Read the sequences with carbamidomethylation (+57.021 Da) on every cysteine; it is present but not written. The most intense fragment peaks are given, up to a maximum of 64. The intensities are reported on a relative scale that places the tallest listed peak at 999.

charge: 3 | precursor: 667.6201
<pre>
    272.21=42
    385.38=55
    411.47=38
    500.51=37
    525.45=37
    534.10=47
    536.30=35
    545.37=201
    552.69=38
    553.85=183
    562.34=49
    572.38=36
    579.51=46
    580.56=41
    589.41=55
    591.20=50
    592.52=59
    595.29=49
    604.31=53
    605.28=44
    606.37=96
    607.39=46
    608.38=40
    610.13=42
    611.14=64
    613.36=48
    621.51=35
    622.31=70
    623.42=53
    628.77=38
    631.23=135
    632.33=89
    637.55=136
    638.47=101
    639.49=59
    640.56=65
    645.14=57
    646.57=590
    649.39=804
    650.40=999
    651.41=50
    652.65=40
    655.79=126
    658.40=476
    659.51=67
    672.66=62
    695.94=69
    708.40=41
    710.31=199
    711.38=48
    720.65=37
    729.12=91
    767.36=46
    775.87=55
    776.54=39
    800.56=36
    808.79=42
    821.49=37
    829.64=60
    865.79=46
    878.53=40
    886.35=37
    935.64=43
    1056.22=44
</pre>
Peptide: GDM(+15.99)MCVNQNGGYLCIPR (0.50); or GDMM(+15.99)CVNQNGGYLCIPR (0.45)
Matched peaks for the leading candidate: y_2 272.21; y_3 385.38; y_4 545.37; y_5 658.40; y_6 821.49; y_7 878.53; y_8 935.64; y_10^2+ 589.41; y_11^2+ 646.57; y_12^2+ 695.94; y_13^2+ 775.87; b_5 611.14; b_6 710.31; b_13^2+ 729.12; y_5 M+1 659.51; b_6 M+1 711.38

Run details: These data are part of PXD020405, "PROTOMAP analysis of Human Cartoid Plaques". This sample is of Homo sapiens origin. 100 µg protein extract separated on 10% SDS-PAGE; each lane cut into 22 bands, in-gel trypsin digestion; label-free LC-MS/MS on LTQ or LTQ Orbitrap Velos. Proteins were subjected to digestion with trypsin. Fragmented by CID. Fragment tolerance: 0.5 m/z.